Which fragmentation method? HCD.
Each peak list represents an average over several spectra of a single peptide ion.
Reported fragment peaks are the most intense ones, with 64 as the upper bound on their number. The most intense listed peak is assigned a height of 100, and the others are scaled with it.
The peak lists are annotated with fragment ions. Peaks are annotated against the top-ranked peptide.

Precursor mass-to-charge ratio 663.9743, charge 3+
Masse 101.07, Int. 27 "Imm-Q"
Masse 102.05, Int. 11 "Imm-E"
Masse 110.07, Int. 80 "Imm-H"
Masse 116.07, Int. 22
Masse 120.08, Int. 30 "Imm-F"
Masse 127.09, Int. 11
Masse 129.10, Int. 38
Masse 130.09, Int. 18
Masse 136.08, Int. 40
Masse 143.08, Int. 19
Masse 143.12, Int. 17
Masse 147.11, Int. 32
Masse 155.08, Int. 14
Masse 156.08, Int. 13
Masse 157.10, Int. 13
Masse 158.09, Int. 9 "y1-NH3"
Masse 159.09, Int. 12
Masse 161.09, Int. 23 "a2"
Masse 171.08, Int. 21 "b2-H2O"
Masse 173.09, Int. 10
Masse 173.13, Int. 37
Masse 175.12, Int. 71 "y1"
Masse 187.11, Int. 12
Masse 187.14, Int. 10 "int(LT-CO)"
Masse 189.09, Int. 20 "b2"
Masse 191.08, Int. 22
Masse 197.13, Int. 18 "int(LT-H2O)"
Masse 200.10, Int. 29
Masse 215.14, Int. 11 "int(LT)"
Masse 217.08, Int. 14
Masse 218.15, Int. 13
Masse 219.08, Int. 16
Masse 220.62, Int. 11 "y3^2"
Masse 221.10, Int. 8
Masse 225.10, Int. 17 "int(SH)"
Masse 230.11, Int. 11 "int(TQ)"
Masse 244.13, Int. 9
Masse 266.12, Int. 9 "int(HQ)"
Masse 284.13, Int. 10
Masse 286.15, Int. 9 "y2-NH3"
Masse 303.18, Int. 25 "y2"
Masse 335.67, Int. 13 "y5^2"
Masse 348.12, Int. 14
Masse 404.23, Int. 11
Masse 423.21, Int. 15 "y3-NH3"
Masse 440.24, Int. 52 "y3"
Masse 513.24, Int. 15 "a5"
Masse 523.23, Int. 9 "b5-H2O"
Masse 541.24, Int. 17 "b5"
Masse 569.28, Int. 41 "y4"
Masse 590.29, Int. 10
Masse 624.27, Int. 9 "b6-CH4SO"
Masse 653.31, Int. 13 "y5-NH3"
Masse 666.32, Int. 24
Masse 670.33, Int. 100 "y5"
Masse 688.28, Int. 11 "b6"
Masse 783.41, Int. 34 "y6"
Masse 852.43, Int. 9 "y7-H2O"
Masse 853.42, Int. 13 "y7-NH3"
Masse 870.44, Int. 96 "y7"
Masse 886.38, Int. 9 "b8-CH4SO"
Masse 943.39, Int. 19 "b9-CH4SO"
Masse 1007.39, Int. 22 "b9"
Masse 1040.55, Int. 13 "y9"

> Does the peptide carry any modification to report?
Yes, report oxidation on M6.

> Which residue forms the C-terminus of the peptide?
Arginine, symbol R.

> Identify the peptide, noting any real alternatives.
STQSHM[Oxidation]FDGISLTEHQR
Confidence in the match: 0.99

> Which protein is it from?
Periplasmic protein CpxP (cpxP, P0AE85), residues 40 to 56.